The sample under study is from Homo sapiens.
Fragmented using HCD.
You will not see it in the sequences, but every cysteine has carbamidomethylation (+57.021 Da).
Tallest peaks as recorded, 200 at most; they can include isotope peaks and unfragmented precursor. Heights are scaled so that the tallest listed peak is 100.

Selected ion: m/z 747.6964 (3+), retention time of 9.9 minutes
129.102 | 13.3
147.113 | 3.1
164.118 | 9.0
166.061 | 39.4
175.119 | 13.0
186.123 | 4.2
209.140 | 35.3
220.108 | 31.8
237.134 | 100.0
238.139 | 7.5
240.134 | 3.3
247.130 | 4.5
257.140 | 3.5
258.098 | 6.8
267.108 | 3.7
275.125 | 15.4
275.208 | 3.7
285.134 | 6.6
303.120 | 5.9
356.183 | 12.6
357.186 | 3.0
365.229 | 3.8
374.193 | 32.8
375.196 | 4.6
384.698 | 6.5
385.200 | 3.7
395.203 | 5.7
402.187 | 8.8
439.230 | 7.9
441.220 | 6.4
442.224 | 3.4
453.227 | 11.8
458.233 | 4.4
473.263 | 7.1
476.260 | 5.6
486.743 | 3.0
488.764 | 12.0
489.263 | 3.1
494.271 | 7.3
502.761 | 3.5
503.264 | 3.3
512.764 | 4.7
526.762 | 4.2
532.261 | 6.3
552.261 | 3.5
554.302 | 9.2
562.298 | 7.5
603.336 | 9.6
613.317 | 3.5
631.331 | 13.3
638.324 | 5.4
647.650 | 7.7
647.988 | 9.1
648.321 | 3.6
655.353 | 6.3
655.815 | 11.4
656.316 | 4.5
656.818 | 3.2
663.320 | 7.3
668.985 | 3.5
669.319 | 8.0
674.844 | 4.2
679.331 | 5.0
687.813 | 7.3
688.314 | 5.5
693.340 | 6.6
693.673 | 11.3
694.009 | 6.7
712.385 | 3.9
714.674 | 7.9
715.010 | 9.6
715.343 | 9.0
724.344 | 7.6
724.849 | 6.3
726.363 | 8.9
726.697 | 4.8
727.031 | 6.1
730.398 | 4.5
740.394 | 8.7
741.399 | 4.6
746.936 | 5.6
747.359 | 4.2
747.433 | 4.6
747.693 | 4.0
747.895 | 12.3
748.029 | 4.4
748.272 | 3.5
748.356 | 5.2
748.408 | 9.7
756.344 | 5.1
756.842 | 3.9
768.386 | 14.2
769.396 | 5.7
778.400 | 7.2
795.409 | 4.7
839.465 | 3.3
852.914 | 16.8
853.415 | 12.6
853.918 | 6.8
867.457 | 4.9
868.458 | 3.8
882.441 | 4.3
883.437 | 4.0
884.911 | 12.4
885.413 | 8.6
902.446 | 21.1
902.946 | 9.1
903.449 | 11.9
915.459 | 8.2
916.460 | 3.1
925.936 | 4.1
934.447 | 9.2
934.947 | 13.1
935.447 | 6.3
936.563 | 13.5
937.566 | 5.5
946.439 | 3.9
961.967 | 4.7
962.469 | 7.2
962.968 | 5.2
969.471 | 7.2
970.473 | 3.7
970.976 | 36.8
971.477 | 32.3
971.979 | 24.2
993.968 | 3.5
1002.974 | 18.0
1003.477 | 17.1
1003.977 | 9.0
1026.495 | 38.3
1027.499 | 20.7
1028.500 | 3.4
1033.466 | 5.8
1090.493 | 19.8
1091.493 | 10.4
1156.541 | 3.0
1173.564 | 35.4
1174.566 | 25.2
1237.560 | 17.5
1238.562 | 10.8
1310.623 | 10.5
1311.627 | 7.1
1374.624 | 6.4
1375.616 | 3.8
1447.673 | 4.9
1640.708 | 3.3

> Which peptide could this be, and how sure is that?
VHHVKEHHFGSSGM[Oxidation]TLHER
How sure: very high

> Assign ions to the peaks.
175.12: y1, 209.14: a2, 237.13: b2, 238.14: b2 isotope, 356.18: b3-H2O, 357.19: b3-H2O isotope, 365.23: internal HVK, 374.19: b3, 375.20: b3 isotope, 395.20: internal KEH, 441.22: y3, 442.22: y3 isotope, 473.26: b4, 494.27: internal HVKE, 502.76: b8++, 503.26: b8++ isotope, 532.26: internal KEHH, 554.30: y4, 638.32: y5-NH3, 655.35: y5, 655.82: y12-CH4SO++, 656.32: y12-CH4SO++ isotope, 656.82: y12-CH4SO++ 2nd isotope, 668.99: y17+++, 669.32: y17+++ isotope, 687.81: y12++, 688.31: y12++ isotope, 712.39: b6-H2O, 714.67: y18+++, 715.01: y18+++ isotope, 715.34: y18+++ 2nd isotope, 724.34: y13-CH4SO++, 724.85: y13-CH4SO++ isotope, 726.36: p-CH4SO+++, 726.70: p-CH4SO+++ isotope, 727.03: p-CH4SO+++ 2nd isotope, 730.40: b6, 747.69: p+++, 748.03: p+++ isotope, 756.34: y13++, 756.84: y13++ isotope, 795.41: y7-CH4SO, 839.47: a7, 852.91: y15-CH4SO++, 853.42: y15-CH4SO++ isotope, 853.92: y15-CH4SO++ 2nd isotope, 867.46: b7, 868.46: b7 isotope, 882.44: y8-CH4SO, 883.44: y8-CH4SO isotope, 884.91: y15++, 885.41: y15++ isotope, 902.45: y16-CH4SO++, 902.95: y16-CH4SO++ isotope, 903.45: y16-CH4SO++ 2nd isotope, 925.94: y16-NH3++, 934.45: y16++, 934.95: y16++ isotope, 935.45: y16++ 2nd isotope, 946.44: y8, 969.47: y9-CH4SO, 970.47: y9-CH4SO isotope, 970.98: y17-CH4SO++, 971.48: y17-CH4SO++ isotope, 971.98: y17-CH4SO++ 2nd isotope, 993.97: y17-H2O++, 1002.97: y17++, 1003.48: y17++ isotope, 1003.98: y17++ 2nd isotope, 1026.50: y10-CH4SO, 1027.50: y10-CH4SO isotope, 1028.50: y10-CH4SO 2nd isotope, 1033.47: y9, 1090.49: y10, 1091.49: y10 isotope, 1173.56: y11-CH4SO, 1174.57: y11-CH4SO isotope, 1237.56: y11, 1238.56: y11 isotope, 1310.62: y12-CH4SO, 1311.63: y12-CH4SO isotope, 1374.62: y12, 1375.62: y12 isotope, 1447.67: y13-CH4SO, 1640.71: y14